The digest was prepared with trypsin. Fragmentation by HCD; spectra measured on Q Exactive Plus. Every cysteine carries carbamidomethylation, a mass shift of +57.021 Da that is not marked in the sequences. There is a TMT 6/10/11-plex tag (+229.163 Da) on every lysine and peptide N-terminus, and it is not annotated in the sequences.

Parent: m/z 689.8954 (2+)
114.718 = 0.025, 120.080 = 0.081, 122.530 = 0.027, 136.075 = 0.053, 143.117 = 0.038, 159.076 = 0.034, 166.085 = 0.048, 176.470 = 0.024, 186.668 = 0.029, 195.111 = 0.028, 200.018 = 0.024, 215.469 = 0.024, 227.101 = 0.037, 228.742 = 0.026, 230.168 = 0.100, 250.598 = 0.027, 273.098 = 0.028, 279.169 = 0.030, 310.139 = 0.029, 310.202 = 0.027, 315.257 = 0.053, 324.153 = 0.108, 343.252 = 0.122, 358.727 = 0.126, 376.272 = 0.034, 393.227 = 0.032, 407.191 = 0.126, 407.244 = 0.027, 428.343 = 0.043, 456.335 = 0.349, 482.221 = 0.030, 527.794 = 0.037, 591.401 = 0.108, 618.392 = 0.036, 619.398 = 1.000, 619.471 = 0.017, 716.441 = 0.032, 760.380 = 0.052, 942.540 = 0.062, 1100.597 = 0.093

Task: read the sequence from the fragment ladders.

For the precursor at m/z 689.8954 in charge state 2+, the neutral mass is 1377.776 Da.

Reading the y ions from the C-terminus, with water plus a proton (19.018) as the start:
y1 166.085: +147.067 = F
y2 279.169: +113.084 = L/I
y(n) 760.380: +481.211 = a gap (residues unknown)
From the last y ion to the whole peptide (MH+): 618.40 = a gap (residues unknown)

b ions read from the N-terminal end; the starting point is a proton (1.007):
b1 343.252: +342.245 = L/I with the terminal +229.16
b2 456.335: +113.083 = L/I
b3 619.398: +163.063 = Y
b4 716.441: +97.043 = P
b6 942.540: +226.099 = a gap (could be E + P, in either order)
b8 1100.597: +158.057 = a gap (could be A + S, or G + T, in either order)
Taking water and the last b ion from MH+ leaves 260.18 = a gap (residues unknown)

Putting the steps together: LLYP[gap 226.099][gap 158.057]LF. This is not a full sequence. Any L could be I.

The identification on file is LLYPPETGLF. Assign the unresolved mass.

226.099 Da is PE, whose residues add up to 226.095.
158.057 Da is TG, whose residues add up to 158.069.
Peptide mass: 1377.775 Da (calculated).

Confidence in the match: 99%
Labelled peaks:
F immonium	120.080
Y immonium	136.075
internal TG	159.076
y1	166.085
internal PP	195.111
internal PE	227.101
intact tag	230.168
y2	279.169
a1	315.257
internal PPE	324.153
b1	343.252
a2	428.343
b2	456.335
internal PPETG	482.221
a3	591.401
b3	619.398
b4	716.441
y7	760.380
b6	942.540
b8	1100.597